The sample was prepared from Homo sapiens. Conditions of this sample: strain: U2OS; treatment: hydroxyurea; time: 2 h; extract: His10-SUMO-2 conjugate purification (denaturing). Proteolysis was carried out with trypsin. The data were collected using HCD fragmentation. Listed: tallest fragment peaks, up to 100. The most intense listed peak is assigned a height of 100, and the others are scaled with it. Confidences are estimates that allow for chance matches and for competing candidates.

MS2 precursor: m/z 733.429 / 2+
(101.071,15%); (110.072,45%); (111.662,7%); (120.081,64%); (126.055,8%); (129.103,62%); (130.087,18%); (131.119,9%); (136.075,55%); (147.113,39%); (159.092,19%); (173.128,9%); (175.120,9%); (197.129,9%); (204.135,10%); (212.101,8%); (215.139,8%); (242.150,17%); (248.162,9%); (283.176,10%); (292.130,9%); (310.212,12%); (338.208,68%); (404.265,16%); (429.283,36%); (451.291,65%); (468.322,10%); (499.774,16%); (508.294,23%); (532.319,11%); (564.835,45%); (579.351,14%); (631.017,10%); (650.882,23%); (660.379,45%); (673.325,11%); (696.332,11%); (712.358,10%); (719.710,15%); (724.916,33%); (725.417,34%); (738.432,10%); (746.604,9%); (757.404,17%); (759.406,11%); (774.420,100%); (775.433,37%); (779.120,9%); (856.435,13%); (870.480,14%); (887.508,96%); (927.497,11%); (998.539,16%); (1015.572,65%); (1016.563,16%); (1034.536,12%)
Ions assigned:
  147.113 y1
  248.162 y2
  404.265 y3
  532.319 y4
  660.379 y5
  774.420 y6
  887.508 y7
  1015.572 y8
  508.294 y8^2+
  564.835 y9^2+
  338.208 b3
  451.291 b4
  579.351 b5
  129.103 y1-H2O
  130.087 y1-NH3
  757.404 y6-NH3
  870.480 y7-NH3
  998.539 y8-NH3
  499.774 y8-NH3^2+
  197.129 a2
  310.212 a3
  724.916 precursor-NH3^2+
  242.150 int. LQ
  468.322 int. LLLQ
  101.071 imm(Q)
  725.417 precursor-NH3^2+ 13C
Interpretation: (-17.03)-QLLLQLNQQRTK - high, 99%
Mods: cyclisation to pyroglutamate on the N-terminus; Chemical formula: C64H112N20O19; Theoretical neutral mass: 1464.8413 Da; Bonds covered: 9 of 11; Protein: Hypermethylated in cancer 2 protein (HIC2, Q96JB3); Protein positions: 31-42; Species: Homo sapiens; Residues whose order the peaks leave open: Q1-L3